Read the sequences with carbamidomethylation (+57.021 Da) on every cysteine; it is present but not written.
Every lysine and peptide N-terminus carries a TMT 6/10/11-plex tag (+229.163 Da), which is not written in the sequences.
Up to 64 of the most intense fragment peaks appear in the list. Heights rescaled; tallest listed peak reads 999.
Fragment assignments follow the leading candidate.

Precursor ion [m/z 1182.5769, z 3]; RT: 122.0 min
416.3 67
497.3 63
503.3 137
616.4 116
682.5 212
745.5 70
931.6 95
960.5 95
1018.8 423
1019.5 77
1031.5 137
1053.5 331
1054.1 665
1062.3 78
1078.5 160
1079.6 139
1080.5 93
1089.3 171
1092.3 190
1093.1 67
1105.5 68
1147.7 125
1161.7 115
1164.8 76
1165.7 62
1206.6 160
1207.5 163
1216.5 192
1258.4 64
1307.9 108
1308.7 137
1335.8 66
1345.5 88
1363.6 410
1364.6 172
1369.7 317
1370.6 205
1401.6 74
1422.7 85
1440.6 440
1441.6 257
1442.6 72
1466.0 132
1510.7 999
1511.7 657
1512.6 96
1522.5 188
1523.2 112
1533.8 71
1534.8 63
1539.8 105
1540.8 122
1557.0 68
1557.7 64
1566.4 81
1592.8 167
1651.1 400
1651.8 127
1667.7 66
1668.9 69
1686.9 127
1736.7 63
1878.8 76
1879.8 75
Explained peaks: 416.3 y4, 503.3 y5 +S, 616.4 y6 +L, 745.5 y7 +E, 1078.5 y9 +M[Oxidation]W, 1206.6 y10 +Q, 1369.7 y11 +Y, 1440.6 y12 +A, 1539.8 y13 +V, 1667.7 y14 +Q, 1018.8 y18(2+), 1092.3 y19(2+) +F, 1258.4 y22(2+) +GQF, 960.5 b8, 1031.5 b9 +A, 1216.5 b11 +GQ, 1363.6 b12 +F, 682.5 b12(2+), 1510.7 b13 +F, 1736.7 b15 +PE, 1878.8 b17 +AA, 1053.5 b19(2+) +QV, 1089.3 b20(2+) +A, 1307.9 b23(2+) +YQM[Oxidation], 1466.0 b25(2+) +WE, 1522.5 b26(2+) +L, 1651.1 b29(2+) +SAV, 1422.7 y12-18, 1345.5 b12-18, 1161.7 b21-18(2+), 1079.6 y9+i, 1364.6 b12+i, 1370.6 y11+i, 1441.6 y12+i, 1511.7 b13+i, 1540.8 y13+i, 1668.9 y14+i, 1879.8 b17+i
Leading candidate: LSGGDDDAAGQFFPEAAQVAYQM[Oxidation]WELSAVAR (high)
Theoretical neutral mass: 3544.6772 Da
Error: +8.9 ppm
Matched intensity: 73%
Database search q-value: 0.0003
From protein: Annexin A6 (ANXA6, P08133)

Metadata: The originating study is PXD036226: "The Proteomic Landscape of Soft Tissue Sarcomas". Organism of origin: Homo sapiens. Proteins were proteolysed with trypsin. MS/MS on Orbitrap Fusion Lumos, fragmentation by CID. Fragment tolerance: 0.5 m/z.